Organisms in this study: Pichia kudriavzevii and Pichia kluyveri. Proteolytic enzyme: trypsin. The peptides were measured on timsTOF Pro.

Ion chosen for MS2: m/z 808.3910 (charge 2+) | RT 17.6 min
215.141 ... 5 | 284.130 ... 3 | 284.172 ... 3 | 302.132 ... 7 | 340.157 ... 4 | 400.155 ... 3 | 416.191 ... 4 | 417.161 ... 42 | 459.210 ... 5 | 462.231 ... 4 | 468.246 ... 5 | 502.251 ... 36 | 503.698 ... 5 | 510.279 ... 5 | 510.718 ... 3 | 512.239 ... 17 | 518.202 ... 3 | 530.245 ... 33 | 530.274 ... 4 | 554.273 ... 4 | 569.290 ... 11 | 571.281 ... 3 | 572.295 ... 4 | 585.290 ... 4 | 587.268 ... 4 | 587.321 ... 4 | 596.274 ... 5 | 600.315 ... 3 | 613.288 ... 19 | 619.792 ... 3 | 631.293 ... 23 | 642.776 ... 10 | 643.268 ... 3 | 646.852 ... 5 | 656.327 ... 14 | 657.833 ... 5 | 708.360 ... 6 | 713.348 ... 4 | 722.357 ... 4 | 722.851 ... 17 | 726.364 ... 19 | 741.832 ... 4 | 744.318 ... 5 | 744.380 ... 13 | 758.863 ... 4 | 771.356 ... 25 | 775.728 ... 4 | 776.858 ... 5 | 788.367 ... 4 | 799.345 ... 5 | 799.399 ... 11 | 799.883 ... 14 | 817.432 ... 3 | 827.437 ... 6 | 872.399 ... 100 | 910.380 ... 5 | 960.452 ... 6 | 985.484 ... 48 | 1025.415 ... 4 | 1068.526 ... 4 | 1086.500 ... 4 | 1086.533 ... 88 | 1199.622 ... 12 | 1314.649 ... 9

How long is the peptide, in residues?
It has 15 residues.

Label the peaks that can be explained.
215.141: internal IT
284.130: b3-18
302.132: b3
417.161: b4
459.210: internal EDIT
468.246: y4
502.251: a5
512.239: b5-18
530.245: b5
569.290: y5
600.315: y11(2+)
613.288: b6-18
631.293: b6
656.327: y6
657.833: y12(2+)
713.348: y13-18(2+)
722.357: y13(2+)
726.364: b7-18
744.380: b7
771.356: y7
799.399: p-18(2+)
799.883: p-17(2+)
872.399: y8
960.452: b9
985.484: y9
1068.526: y10-18
1086.533: y10
1199.622: y11
1314.649: y12

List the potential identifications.
TAEDITITDSTSFSK 0.99

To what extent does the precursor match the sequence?
Calculation gives m/z 808.3885, hence an error of +3.1 ppm.

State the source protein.
Acyl carrier protein (C5L36_0C02225, A0A099P845, Pichia kudriavzevii), residues 68 to 82.

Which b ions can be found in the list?
b3, b4, b5, b6, b7 and b9.

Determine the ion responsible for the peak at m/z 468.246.
Identity of m/z 468.246: y4 - the last 4 residues (SFSK), charge 1+.